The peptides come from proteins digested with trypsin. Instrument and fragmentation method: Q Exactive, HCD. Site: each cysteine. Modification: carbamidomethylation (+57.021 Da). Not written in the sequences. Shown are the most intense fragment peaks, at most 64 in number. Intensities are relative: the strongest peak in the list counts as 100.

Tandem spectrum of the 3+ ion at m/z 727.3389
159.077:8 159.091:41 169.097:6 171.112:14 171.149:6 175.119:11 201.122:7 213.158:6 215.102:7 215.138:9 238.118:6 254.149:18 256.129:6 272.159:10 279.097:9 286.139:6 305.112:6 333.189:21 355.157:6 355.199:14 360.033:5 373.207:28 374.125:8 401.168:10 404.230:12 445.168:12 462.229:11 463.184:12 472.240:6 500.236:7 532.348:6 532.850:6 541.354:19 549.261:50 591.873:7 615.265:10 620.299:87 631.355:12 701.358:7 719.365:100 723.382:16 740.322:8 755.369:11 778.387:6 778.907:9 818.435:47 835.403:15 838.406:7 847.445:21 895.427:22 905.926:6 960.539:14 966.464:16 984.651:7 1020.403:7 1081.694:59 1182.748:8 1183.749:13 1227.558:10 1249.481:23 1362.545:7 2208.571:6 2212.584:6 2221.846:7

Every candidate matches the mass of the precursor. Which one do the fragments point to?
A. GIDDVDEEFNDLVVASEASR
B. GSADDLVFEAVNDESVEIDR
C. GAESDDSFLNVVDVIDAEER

Choice A, GIDDVDEEFNDLVVASEASR.

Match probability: 99%
Peaks accounted for:
ion	m/z
int AS	159.077
b2	171.112
y1	175.119
int LV	213.158
int DV	215.102
b3	286.139
y3	333.189
b4	401.168
y4	462.229
a5	472.240
b5	500.236
y5	549.261
b6	615.265
y6	620.299
y7-H2O	701.358
y7	719.365
y8	818.435
b9	1020.403
b11	1249.481
b12	1362.545